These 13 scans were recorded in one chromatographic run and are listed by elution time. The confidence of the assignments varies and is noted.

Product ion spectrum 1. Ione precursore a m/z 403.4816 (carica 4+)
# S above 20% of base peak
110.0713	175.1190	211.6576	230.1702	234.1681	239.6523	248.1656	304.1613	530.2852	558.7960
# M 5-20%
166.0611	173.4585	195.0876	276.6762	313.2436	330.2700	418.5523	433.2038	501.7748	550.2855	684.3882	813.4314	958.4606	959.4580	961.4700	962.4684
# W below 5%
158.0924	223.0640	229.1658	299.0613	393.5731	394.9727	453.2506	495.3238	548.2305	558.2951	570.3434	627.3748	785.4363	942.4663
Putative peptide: K(tmt)HGGPK(tmt)DEER [85%] / (tmt)-KHGGPK(tmt)DEER [15%]
Too few site-determining ions to place the modification firmly.
Ions assigned for the first candidate: 110.0713 [H immonium]; 158.0924 [y1-NH3]; 175.1190 [y1]; 195.0876 [internal HG]; 230.1702 [intact tag]; 239.6523 [b2-NH3^2]; 248.1656 [b2^2]; 276.6762 [b3^2]; 304.1613 [y2]; 330.2700 [a1]; 393.5731 [b7^3]; 418.5523 [y9^3]; 433.2038 [y3]; 453.2506 [y5^2]; 495.3238 [b2]; 501.7748 [y6^2]; 530.2852 [y7^2]; 548.2305 [y4]; 550.2855 [y8-NH3^2]; 558.7960 [y8^2]; 570.3434 [internal PK(tmt)D]

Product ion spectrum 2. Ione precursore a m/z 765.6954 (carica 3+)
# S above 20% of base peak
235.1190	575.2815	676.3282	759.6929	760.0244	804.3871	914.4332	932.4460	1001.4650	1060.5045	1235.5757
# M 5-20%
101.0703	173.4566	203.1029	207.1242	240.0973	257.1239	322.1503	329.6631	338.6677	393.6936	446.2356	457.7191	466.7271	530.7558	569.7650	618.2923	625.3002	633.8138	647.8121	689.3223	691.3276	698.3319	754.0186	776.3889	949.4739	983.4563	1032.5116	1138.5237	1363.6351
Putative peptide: (tmt)-GC(cam)QTQQQPHSPQNESRPS [99%]
Ions assigned: 101.0703 [Q immonium]; 203.1029 [y2]; 207.1242 [internal PH-CO]; 235.1190 [internal PH]; 257.1239 [internal QQ]; 322.1503 [internal PHS]; 446.2356 [y4]; 457.7191 [y8^2]; 569.7650 [y10^2]; 575.2815 [b3]; 618.2923 [y11^2]; 647.8121 [b9^2]; 676.3282 [b4]; 689.3223 [y6]; 691.3276 [b10^2]; 759.6929 [prec-H2O^3]; 760.0244 [prec-NH3^3]; 776.3889 [a5]; 804.3871 [b5]; 914.4332 [y8]; 932.4460 [b6]; 983.4563 [y9-H2O]; 1001.4650 [y9]; 1032.5116 [a7]; 1060.5045 [b7]; 1138.5237 [y10]; 1235.5757 [y11]; 1363.6351 [y12]

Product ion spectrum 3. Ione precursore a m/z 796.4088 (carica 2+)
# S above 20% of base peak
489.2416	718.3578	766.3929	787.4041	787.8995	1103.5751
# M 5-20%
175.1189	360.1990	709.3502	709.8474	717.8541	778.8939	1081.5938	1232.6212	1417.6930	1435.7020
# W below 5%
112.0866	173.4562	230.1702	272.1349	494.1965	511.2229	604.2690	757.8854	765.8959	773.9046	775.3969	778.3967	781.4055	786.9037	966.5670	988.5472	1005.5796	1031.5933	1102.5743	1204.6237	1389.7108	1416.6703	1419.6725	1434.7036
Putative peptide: (tmt)-YK(tmt)SEDEANR with a sodium ion in place of a proton (+21.982 Da) (unlocalised) [90%]
Ions assigned: 112.0866 [R-NH3 immonium]; 175.1189 [y1]; 230.1702 [intact tag]; 272.1349 [y2-NH3]; 360.1990 [y3]; 489.2416 [y4]; 604.2690 [y5]; 709.3502 [b8^2]; 709.8474 [b8^2 iso1]; 787.4041 [prec-H2O^2]; 787.8995 [prec-NH3^2]; 988.5472 [b4]; 1103.5751 [b5]; 1204.6237 [a6]; 1232.6212 [b6]; 1389.7108 [a8]; 1417.6930 [b8]

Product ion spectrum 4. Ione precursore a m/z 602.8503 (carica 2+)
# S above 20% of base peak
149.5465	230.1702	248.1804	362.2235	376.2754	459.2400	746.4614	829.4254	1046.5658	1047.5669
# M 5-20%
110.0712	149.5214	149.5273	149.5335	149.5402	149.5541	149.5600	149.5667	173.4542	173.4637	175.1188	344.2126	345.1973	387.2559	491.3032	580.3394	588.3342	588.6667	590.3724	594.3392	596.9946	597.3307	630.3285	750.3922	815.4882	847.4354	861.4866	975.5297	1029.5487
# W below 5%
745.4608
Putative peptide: (tmt)-NN(deam)GVVDK(tmt) [98%]
Ions assigned: 230.1702 [intact tag]; 344.2126 [b1]; 376.2754 [y1]; 459.2400 [b2]; 491.3032 [y2]; 590.3724 [y3]; 594.3392 [prec-NH3^2]; 746.4614 [y5]; 829.4254 [b6]; 861.4866 [y6]

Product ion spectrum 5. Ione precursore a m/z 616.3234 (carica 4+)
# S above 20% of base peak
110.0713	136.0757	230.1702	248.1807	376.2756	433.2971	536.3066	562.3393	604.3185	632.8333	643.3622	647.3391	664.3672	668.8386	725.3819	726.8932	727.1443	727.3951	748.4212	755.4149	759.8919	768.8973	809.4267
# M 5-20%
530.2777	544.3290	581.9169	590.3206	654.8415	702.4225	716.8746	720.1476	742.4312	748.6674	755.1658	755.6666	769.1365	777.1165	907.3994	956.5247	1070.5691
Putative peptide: (tmt)-N(deam)GQLVVDNHEISVYQC(cam)K(tmt) [95%]
Ions assigned: 110.0713 [H immonium]; 136.0757 [Y immonium]; 230.1702 [intact tag]; 376.2756 [y1]; 530.2777 [b3]; 536.3066 [y2]; 604.3185 [b9^2]; 643.3622 [b4]; 647.3391 [y3-NH3]; 664.3672 [y3]; 668.8386 [b10^2]; 716.8746 [b11-NH3^2]; 725.3819 [b11^2]; 742.4312 [b5]; 759.8919 [b12-H2O^2]; 768.8973 [b12^2]; 809.4267 [b13-H2O^2]; 956.5247 [b7]; 1070.5691 [b8]

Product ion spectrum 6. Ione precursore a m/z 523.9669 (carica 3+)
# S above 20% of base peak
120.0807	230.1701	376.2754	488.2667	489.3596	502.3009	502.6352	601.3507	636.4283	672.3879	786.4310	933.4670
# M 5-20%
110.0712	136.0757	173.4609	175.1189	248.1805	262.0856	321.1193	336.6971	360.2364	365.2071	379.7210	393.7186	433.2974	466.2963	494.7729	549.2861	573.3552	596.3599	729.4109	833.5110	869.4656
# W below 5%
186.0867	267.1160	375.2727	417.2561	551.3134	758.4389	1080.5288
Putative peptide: (tmt)-NSGIAGGM(ox)FLK(tmt) with an M+1 precursor [99%]
Ions assigned: 120.0807 [F immonium]; 186.0867 [internal AGG]; 230.1701 [intact tag]; 262.0856 [internal GGM(ox)]; 376.2754 [y1]; 488.2667 [b3]; 489.3596 [y2]; 502.3009 [prec-CH4SO^3]; 502.6352 [prec-CH4SO^3 iso1]; 573.3552 [a4]; 601.3507 [b4]; 636.4283 [y3]; 672.3879 [b5]; 729.4109 [b6]; 758.4389 [a7]; 786.4310 [b7]; 833.5110 [y6-CH4SO]; 869.4656 [b8-CH4SO]; 933.4670 [b8]; 1080.5288 [b9]

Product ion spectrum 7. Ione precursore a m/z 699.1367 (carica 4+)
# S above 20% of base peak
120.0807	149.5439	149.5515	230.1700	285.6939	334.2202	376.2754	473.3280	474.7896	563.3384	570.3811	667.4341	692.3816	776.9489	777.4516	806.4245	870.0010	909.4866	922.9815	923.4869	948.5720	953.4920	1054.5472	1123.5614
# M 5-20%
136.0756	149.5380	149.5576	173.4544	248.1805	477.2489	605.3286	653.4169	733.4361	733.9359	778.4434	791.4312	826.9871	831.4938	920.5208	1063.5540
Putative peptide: (tmt)-YGIENFTSVSC(cam)K(tmt)PPSPPPK(tmt) with an M+1 precursor [99%]
Ions assigned: 120.0807 [F immonium]; 136.0756 [Y immonium]; 230.1700 [intact tag]; 285.6939 [y3^2]; 334.2202 [y4^2]; 376.2754 [y1]; 473.3280 [y2]; 474.7896 [y7^2]; 563.3384 [b3]; 570.3811 [y3]; 605.3286 [internal SC(cam)K(tmt)]; 653.4169 [y8^2]; 667.4341 [y4]; 692.3816 [b4]; 733.4361 [y9^2]; 733.9359 [y9^2 iso1]; 776.9489 [y10^2]; 777.4516 [y10^2 iso1]; 806.4245 [b5]; 870.0010 [y12^2]; 920.5208 [y13^2]; 922.9815 [b12^2]; 923.4869 [b12^2 iso1]; 948.5720 [y7]; 953.4920 [b6]; 1054.5472 [b7]; 1063.5540 [b15^2]; 1123.5614 [b8-H2O]

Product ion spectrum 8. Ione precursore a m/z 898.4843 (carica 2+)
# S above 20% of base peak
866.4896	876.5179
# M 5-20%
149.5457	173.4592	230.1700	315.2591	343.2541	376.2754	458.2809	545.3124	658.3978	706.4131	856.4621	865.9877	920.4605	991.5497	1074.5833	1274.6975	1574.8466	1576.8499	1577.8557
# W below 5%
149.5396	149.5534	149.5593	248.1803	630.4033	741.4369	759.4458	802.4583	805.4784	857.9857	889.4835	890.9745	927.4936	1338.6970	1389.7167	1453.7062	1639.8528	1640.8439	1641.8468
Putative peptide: (tmt)-IDSLM(ox)N(deam)AVGC(cam)LK(tmt) [99%]
Ions assigned: 230.1700 [intact tag]; 315.2591 [a1]; 343.2541 [b1]; 376.2754 [y1]; 458.2809 [b2]; 545.3124 [b3]; 630.4033 [a4]; 658.3978 [b4]; 706.4131 [y4]; 741.4369 [b5-CH4SO]; 805.4784 [y5]; 856.4621 [b6-CH4SO]; 866.4896 [prec-CH4SO^2]; 876.5179 [y6]; 889.4835 [prec-H2O^2]; 920.4605 [b6]; 927.4936 [b7-CH4SO]; 991.5497 [y7]; 1074.5833 [y8-CH4SO]; 1274.6975 [y10-CH4SO]; 1338.6970 [y10]; 1389.7167 [y11-CH4SO]

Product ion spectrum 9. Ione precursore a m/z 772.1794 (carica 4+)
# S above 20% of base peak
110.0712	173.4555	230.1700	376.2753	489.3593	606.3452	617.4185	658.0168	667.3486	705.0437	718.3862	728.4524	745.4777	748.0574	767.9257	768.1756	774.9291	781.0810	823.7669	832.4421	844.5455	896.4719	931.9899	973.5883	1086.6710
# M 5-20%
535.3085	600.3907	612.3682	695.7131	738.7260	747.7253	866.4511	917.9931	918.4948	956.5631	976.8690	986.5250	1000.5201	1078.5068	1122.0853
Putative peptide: (tmt)-ASFAPMEDK(tmt)LN(deam)QAHLEVQQLK(tmt) [98%]
Ions assigned: 110.0712 [H immonium]; 230.1700 [intact tag]; 376.2753 [y1]; 489.3593 [y2]; 535.3085 [b3]; 600.3907 [y3-NH3]; 606.3452 [b4]; 612.3682 [y8^2]; 617.4185 [y3]; 667.3486 [b14^3]; 705.0437 [b15^3]; 718.3862 [b9^2]; 728.4524 [y4-NH3]; 745.4777 [y4]; 748.0574 [b16^3]; 767.9257 [prec-NH3^4]; 768.1756 [prec-NH3^4 iso1]; 774.9291 [b10^2]; 781.0810 [b17^3]; 823.7669 [b18^3]; 832.4421 [b11^2]; 844.5455 [y5]; 866.4511 [b19^3]; 896.4719 [b12^2]; 931.9899 [b13^2]; 956.5631 [y6-NH3]; 973.5883 [y6]; 1000.5201 [b14^2]; 1078.5068 [b8]; 1086.6710 [y7]

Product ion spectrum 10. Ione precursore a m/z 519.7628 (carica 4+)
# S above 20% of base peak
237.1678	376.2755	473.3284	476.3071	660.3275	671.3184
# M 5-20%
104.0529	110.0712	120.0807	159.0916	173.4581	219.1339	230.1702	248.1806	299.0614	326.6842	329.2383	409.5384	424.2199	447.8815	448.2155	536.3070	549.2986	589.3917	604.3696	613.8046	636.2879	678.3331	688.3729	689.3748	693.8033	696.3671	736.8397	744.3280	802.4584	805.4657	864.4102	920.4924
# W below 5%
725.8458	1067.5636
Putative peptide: (tmt)-VFITDDFHDMMPK(tmt) plus a sodium ion in place of a proton (+21.982 Da), site not determined [90%]
Ions assigned: 104.0529 [M immonium]; 110.0712 [H immonium]; 120.0807 [F immonium]; 230.1702 [intact tag]; 237.1678 [y2^2]; 329.2383 [b1]; 376.2755 [y1]; 473.3284 [y2]; 476.3071 [b2]; 589.3917 [b3]; 604.3696 [y3]; 636.2879 [y8^2]; 671.3184 [b9^2]; 693.8033 [y9^2]; 736.8397 [b10^2]; 744.3280 [y10^2]; 805.4657 [b5]; 920.4924 [b6]; 1067.5636 [b7]

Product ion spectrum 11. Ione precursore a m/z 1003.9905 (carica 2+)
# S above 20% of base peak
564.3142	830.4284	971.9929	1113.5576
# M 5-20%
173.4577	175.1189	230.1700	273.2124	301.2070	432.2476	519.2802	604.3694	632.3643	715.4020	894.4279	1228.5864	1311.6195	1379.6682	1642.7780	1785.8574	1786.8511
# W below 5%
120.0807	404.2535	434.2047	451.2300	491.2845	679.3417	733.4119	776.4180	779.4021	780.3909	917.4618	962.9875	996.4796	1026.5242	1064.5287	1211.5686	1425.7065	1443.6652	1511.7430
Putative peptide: (tmt)-AMSIM(ox)N(deam)SFVTDIFER [99%]
Ions assigned: 120.0807 [F immonium]; 175.1189 [y1]; 230.1700 [intact tag]; 273.2124 [a1]; 301.2070 [b1]; 404.2535 [a2]; 432.2476 [b2]; 434.2047 [y3-NH3]; 451.2300 [y3]; 491.2845 [a3]; 519.2802 [b3]; 564.3142 [y4]; 604.3694 [a4]; 632.3643 [b4]; 679.3417 [y5]; 715.4020 [b5-CH4SO]; 779.4021 [b5]; 780.3909 [y6]; 830.4284 [b6-CH4SO]; 894.4279 [b6]; 917.4618 [b7-CH4SO]; 971.9929 [prec-CH4SO^2]; 1026.5242 [y8]; 1064.5287 [b8-CH4SO]; 1113.5576 [y9]; 1211.5686 [y10-NH3]; 1228.5864 [y10]; 1311.6195 [b10-NH3]; 1379.6682 [b11-CH4SO]; 1443.6652 [b11]; 1511.7430 [y13-CH4SO]; 1642.7780 [y14-CH4SO]

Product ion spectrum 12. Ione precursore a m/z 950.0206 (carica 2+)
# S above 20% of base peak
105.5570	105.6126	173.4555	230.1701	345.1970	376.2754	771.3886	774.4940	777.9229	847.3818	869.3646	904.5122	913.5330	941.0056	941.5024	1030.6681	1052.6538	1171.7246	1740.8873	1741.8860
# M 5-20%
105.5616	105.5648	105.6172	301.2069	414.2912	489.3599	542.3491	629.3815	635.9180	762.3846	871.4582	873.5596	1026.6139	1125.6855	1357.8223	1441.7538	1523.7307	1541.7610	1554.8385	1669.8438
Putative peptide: (tmt)-DLEGLSQRHEEK(tmt) [15%] / (tmt)-DIC(cam)NDVLSLLEK(tmt) plus a sodium ion in place of a proton (+21.982 Da), site not determined [15%]
Different peptides fit this precursor.
Ions assigned for the first candidate: 230.1701 [intact tag]; 345.1970 [b1]; 376.2754 [y1]; 762.3846 [b11^2]; 777.9229 [y11^2]; 941.0056 [prec-H2O^2]; 941.5024 [prec-NH3^2]; 1441.7538 [y10]; 1554.8385 [y11]

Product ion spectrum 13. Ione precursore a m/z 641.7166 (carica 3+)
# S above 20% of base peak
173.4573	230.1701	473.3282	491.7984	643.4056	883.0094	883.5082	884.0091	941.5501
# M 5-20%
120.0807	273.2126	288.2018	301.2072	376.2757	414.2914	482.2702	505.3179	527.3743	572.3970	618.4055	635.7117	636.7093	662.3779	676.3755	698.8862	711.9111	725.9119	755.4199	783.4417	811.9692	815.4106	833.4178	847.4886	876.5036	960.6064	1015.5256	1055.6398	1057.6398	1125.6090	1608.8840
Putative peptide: (tmt)-ALLDIADLFQVPK(tmt) and a sodium ion in place of a proton (+21.982 Da), position not fixed by the fragments [90%]
Ions assigned: 120.0807 [F immonium]; 230.1701 [intact tag]; 273.2126 [a1]; 301.2072 [b1]; 376.2757 [y1]; 414.2914 [b2]; 473.3282 [y2]; 527.3743 [b3]; 572.3970 [y3]; 635.7117 [prec-H2O^3]; 698.8862 [y10^2]; 811.9692 [y12^2]; 960.6064 [y6]

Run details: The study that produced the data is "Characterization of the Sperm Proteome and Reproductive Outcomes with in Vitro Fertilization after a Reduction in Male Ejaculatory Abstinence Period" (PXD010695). Organism: Homo sapiens. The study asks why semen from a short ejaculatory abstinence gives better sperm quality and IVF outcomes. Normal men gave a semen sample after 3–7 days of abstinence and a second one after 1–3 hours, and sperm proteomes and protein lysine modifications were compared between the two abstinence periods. Proteins were digested with trypsin. The instrument in this experiment was Orbitrap Fusion; ions were fragmented by HCD.